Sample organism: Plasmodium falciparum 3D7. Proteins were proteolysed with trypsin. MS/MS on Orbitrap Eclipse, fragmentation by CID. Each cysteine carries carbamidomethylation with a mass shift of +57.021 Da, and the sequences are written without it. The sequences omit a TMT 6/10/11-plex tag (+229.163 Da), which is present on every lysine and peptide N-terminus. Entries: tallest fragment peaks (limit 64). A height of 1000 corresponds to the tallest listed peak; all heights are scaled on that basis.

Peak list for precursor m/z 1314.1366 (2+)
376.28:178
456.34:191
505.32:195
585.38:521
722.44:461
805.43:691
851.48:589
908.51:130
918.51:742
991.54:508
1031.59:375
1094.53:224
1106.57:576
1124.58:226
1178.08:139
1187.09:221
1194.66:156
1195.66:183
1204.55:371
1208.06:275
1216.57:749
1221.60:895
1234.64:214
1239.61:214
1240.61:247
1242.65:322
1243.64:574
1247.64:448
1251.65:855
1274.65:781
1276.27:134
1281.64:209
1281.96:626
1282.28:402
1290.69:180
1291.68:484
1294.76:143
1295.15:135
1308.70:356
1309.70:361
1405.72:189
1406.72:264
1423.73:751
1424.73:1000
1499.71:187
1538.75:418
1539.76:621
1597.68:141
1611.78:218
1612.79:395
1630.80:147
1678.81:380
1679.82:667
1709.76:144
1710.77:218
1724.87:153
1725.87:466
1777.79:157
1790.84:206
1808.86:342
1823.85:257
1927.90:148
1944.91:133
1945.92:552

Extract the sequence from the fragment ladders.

The precursor at m/z 1314.1366 with charge 2+ has a neutral mass of 2626.259 Da.

y series | from C-terminus | start H2O + H+ (19.018):
y1 376.28: +357.26 = K(+229.16)
y2 505.32: +129.04 = E
y? 805.43: +300.11 = a gap, perhaps H + Y, or N + W
y? 918.51: +113.08 = L/I
y? 1031.59: +113.08 = L/I
y? 1194.66: +163.07 = Y
y? 1308.70: +114.04 = N
y? 1423.73: +115.03 = D
y? 1538.75: +115.02 = D
Mass difference, last y ion to MH+: 1088.52 = a gap (residues unknown)

Reading the b ions from the N-terminus, with a proton (1.007) as the start:
b2 456.34: +455.33 = tentatively L/I + L/I, after taking off the terminal +229.16
b3 585.38: +129.04 = E
b4 722.44: +137.06 = H
b5 851.48: +129.04 = E
b6 908.51: +57.03 = G
b? 1204.55: +296.04 = a gap (residues unknown)
b? 1709.76: +505.21 = a gap (residues unknown)

From b 908.51, y 1538.75 and the neutral mass: 181.01 = T(+79.97)

Together the steps give [455.33]EHEGT[Phospho]DDNYLL[300.11]EK, with each open stretch written as its mass. L stands for leucine or isoleucine, which have the same mass.

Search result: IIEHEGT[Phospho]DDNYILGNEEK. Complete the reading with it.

Gap 455.33 -> [TMT6plex]-II (455.331)
Gap 300.11 -> GNE (300.107)
Calculated mass 2626.257 Da; observed 2626.259 Da.

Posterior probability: 0.99
Identified fragments: y1 (376.28), y2 (505.32), y5 (805.43), y6 (918.51), y7 (1031.59), y8 (1194.66), y9 (1308.70), y10 (1423.73), y11 (1538.75), b2 (456.34), b3 (585.38), b4 (722.44), b5 (851.48), b6 (908.51), b8 (1204.55), b12 (1709.76), y9-H2O (1290.69), y9-NH3 (1291.68), y10-H2O (1405.72), y13-H3PO4 (1678.81), y15-H3PO4 (1944.91), b7-H3PO4 (991.54), b8-H3PO4 (1106.57), b9-H3PO4 (1221.60), b12-H3PO4 (1611.78), b13-H3PO4 (1724.87), y8 iso1 (1195.66), y9 iso1 (1309.70), y10-H2O iso1 (1406.72), y10 iso1 (1424.73), y11 iso1 (1539.76), b12-H3PO4 iso1 (1612.79), y13-H3PO4 iso1 (1679.82), b12 iso1 (1710.77)